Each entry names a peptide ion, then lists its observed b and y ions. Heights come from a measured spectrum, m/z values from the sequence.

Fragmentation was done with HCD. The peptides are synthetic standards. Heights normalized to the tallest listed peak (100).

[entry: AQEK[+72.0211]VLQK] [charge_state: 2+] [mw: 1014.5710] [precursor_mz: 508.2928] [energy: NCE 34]
|peak_mz|RelativeIntensity|annotation|
|---:|---:|---:|
|147.1128|28|y1|
|200.1030|50|b2|
|244.1656|2|y4²⁺|
|275.1714|22|y2|
|329.1456|8|b3|
|344.2236|1|y5²⁺|
|388.2554|42|y3|
|408.7449|1|y6²⁺|
|472.7742|3|y7²⁺|
|487.3239|27|y4|
|529.2617|7|b4|
|628.3301|4|b5|
|687.4399|35|y5|
|741.4141|1|b6|
|816.4825|100|y6|
|869.4727|1|b7|
|944.5411|2|y7|

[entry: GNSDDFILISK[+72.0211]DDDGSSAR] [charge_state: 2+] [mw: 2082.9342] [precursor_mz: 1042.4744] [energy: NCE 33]
|peak_mz|RelativeIntensity|annotation|
|---:|---:|---:|
|175.1190|100|y1|
|592.2686|40|y6|
|1109.4706|96|y10|
|1222.5546|49|y11|
|1335.6387|65|y12|

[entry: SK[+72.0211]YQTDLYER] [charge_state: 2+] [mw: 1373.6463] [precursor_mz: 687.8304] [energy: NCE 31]
|peak_mz|RelativeIntensity|annotation|
|---:|---:|---:|
|175.1190|38|y1|
|288.1554|92|b2|
|304.1616|6|y2|
|398.1796|4|b6²⁺|
|451.2187|24|b3|
|467.2249|8|y3|
|579.2773|1|b4|
|580.3090|29|y4|
|680.3250|1|b5|
|695.3359|22|y5|
|795.3519|1|b6|
|796.3835|42|y6|
|908.4360|5|b7|
|924.4421|50|y7|
|1071.4993|2|b8|
|1087.5055|100|y8|

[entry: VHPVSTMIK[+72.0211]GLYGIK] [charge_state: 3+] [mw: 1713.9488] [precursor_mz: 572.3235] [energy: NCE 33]
|peak_mz|RelativeIntensity|annotation|
|---:|---:|---:|
|147.1128|16|y1|
|237.1346|37|b2|
|260.1969|7|y2|
|317.2183|22|y3|
|425.7553|14|y7²⁺|
|433.2558|12|b4|
|480.2816|29|y4|
|482.2973|6|y8²⁺|
|520.2878|5|b5|
|561.8024|1|b10²⁺|
|593.3657|8|y5|
|621.3355|20|b6|
|650.3872|100|y6|
|728.3868|1|b13²⁺|
|752.3760|31|b7|
|850.5033|76|y7|
|865.4600|18|b8|
|963.5873|25|y8|
|1065.5762|1|b9|
|1094.6278|3|y9|
|1122.5975|5|b10|
|1195.6755|1|y10|
|1235.6816|1|b11|
|1282.7075|4|y11|
|1381.7760|1|y12|
|1455.7665|1|b13|

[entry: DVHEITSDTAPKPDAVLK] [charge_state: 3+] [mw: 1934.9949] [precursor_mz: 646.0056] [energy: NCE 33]
|peak_mz|RelativeIntensity|annotation|
|---:|---:|---:|
|147.1128|78|y1|
|260.1969|65|y2|
|352.1616|70|b3|
|391.6876|4|b7²⁺|
|430.3024|19|y4|
|434.2686|51|y8²⁺|
|481.2041|73|b4|
|520.3110|19|y10²⁺|
|577.8244|6|y11²⁺|
|594.2882|37|b5|
|642.3821|100|y6|
|671.8643|19|y13²⁺|
|695.3359|14|b6|
|696.3437|6|b13²⁺|
|728.4063|17|y14²⁺|
|753.8572|5|b14²⁺|
|770.4771|14|y7|
|782.3679|9|b7|
|792.9276|25|y15²⁺|
|861.4570|11|y16²⁺|
|867.5298|87|y8|
|897.3948|35|b8|
|938.5670|9|y9|
|998.4425|11|b9|
|1039.6146|7|y10|
|1069.4796|15|b10|
|1342.7213|8|y13|

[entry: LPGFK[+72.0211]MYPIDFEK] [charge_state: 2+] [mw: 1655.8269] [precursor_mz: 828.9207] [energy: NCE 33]
|peak_mz|RelativeIntensity|annotation|
|---:|---:|---:|
|147.1128|26|y1|
|211.1441|17|b2|
|268.1656|12|b3|
|276.1554|16|y2|
|415.2340|6|b4|
|423.2238|38|y3|
|455.2306|1|b7²⁺|
|503.7570|1|b8²⁺|
|538.2507|35|y4|
|615.3501|9|b5|
|621.8074|2|y9²⁺|
|651.3348|4|y5|
|695.3416|1|y10²⁺|
|746.3906|10|b6|
|748.3876|100|y6|
|772.3787|41|y12²⁺|
|909.4539|16|b7|
|911.4509|50|y7|
|1006.5067|5|b8|
|1042.4915|40|y8|
|1119.5907|2|b9|
|1234.6177|8|b10|
|1242.6075|24|y9|
|1389.6759|6|y10|
|1446.6974|23|y11|
|1543.7501|2|y12|